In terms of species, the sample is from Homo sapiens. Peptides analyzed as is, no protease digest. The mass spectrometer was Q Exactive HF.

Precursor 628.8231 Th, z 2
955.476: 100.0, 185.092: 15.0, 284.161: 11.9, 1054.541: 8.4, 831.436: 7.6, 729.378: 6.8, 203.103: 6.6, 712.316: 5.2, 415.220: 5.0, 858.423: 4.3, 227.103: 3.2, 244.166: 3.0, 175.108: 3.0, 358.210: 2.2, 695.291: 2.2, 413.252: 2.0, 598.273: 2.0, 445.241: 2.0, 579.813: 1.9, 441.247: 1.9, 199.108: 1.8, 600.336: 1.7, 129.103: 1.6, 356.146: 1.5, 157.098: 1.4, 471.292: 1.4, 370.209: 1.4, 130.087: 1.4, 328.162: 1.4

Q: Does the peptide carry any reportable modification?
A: No reportable modification.

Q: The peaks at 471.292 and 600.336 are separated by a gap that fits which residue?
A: gap=129.044; residue=glutamate (E); residue mass=129.043

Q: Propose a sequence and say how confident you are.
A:
#1 TTVPEEELNPK [99%]

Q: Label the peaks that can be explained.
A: 955.476 y8 | 185.092 b2-H2O | 284.161 b3-H2O | 1054.541 y9 | 729.378 y6 | 203.103 b2 | 712.316 internal PEEELN | 858.423 y7 | 227.103 internal PE | 244.166 y2 | 175.108 a2 | 358.210 y3 | 598.273 internal PEEEL | 199.108 internal PE-CO | 600.336 y5 | 129.103 y1-H2O | 356.146 internal PEE | 471.292 y4 | 130.087 y1-NH3